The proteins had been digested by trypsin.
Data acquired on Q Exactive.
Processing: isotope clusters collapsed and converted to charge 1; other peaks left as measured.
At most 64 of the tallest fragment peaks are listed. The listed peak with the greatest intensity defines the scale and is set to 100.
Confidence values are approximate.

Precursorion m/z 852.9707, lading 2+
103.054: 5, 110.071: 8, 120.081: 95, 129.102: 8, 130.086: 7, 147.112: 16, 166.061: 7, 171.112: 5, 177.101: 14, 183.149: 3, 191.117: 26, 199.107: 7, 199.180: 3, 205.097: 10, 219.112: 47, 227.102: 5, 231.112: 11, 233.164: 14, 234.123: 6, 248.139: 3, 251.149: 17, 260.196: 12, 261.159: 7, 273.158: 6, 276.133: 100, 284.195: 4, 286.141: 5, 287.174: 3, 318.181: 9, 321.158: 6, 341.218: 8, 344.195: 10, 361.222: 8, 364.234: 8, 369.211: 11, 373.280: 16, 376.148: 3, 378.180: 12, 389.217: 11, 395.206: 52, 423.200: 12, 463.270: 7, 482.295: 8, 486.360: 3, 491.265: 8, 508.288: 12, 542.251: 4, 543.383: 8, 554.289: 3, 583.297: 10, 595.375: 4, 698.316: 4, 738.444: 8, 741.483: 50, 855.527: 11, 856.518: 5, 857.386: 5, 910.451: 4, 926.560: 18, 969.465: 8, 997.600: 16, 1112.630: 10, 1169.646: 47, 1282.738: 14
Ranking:
1) FAGFLGDAANPTGILLK - 0.99
Modified residues: none
Matched intensity: 77%
Cleavages seen: 14 of 16
Peaks accounted for: 147.11 [y1]; 260.20 [y2]; 373.28 [y3]; 486.36 [y4]; 543.38 [y5]; 741.48 [y7]; 855.53 [y8]; 926.56 [y9]; 997.60 [y10]; 1112.63 [y11]; 1169.65 [y12]; 1282.74 [y13]; 219.11 [b2]; 276.13 [b3]; 423.20 [b4]; 129.10 [y1-H2O]; 130.09 [y1-NH3]; 191.12 [a2]; 248.14 [a3]; 395.21 [a4]; 171.11 [LG internal]; 177.10 [GF-CO internal]; 199.11 [PT internal]; 205.10 [GF internal]; 233.16 [FL-CO internal]; 261.16 [FL internal]; 284.20 [GIL internal]; 286.14 [LGD internal]; 318.18 [GFL internal]; 369.21 [PTGI internal]; 389.22 [AGFL internal]; 482.30 [PTGIL internal]; 595.38 [PTGILL internal]; 120.08 [Imm-F]